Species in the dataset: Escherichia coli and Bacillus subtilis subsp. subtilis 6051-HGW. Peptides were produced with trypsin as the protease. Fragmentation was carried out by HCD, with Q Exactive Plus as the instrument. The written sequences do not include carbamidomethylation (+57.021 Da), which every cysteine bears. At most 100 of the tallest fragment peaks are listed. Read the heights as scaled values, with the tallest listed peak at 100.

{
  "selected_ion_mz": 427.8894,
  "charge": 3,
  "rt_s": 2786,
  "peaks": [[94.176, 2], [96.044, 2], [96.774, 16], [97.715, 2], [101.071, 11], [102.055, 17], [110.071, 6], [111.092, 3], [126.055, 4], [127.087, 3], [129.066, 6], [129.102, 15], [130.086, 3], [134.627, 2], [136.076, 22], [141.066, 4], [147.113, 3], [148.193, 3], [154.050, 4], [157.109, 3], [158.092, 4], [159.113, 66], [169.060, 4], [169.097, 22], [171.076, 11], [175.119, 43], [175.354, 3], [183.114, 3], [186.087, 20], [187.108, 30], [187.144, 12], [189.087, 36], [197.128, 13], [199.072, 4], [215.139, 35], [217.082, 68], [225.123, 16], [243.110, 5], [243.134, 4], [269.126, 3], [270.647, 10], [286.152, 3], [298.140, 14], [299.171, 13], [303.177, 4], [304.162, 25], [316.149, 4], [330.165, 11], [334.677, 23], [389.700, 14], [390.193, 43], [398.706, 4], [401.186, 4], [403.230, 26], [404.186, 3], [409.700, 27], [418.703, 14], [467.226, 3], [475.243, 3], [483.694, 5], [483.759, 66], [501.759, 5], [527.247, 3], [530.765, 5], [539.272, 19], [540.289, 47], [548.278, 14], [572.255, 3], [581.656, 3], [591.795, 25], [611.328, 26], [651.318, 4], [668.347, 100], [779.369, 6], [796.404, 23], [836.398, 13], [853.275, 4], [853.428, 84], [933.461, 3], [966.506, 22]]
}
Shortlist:
  VSELGQGAHVER | 0.99
PTMs: none
Elemental formula: C53H88N18O19
Calculated monoisotopic mass: 1280.6473 Da
Matched intensity: 83%
Source protein: Acetolactate synthase isozyme 3 small subunit (ilvH, P00894)
Protein positions: 73-84
Neutral mass: 1280.646 Da
Labelled peaks: y1 +R 175.12, y2 +E 304.16, y3 +V 403.23, y4 +H 540.29, y4²⁺ 270.65, y5 +A 611.33, y6 +G 668.35, y6²⁺ 334.68, y7 +Q 796.40, y7²⁺ 398.71, y8 +G 853.43, y9 +L 966.51, y9²⁺ 483.76, y10²⁺ +E 548.28, y11²⁺ +S 591.80, b2 +VS 187.11, b3 +E 316.15, y1-H2O 157.11, y1-NH3 158.09, y2-H2O 286.15, y6-NH3 651.32, y7-NH3 779.37, y7-H2O²⁺ 389.70, y7-NH3²⁺ 390.19, y8-NH3 836.40, y8-NH3²⁺ 418.70, y9-NH3²⁺ 475.24, y10-H2O²⁺ 539.27, b2-H2O 169.10, b3-H2O 298.14, a2 159.11, GA internal 129.07, GQ internal 186.09, SE-CO internal 189.09, SE-H2O internal 199.07, EL-CO internal 215.14, SE internal 217.08, EL-H2O internal 225.12, GQG internal 243.11, EL internal 243.13, LGQ internal 299.17, SEL internal 330.17, imm(Q) 101.07, imm(E) 102.06, imm(H) 110.07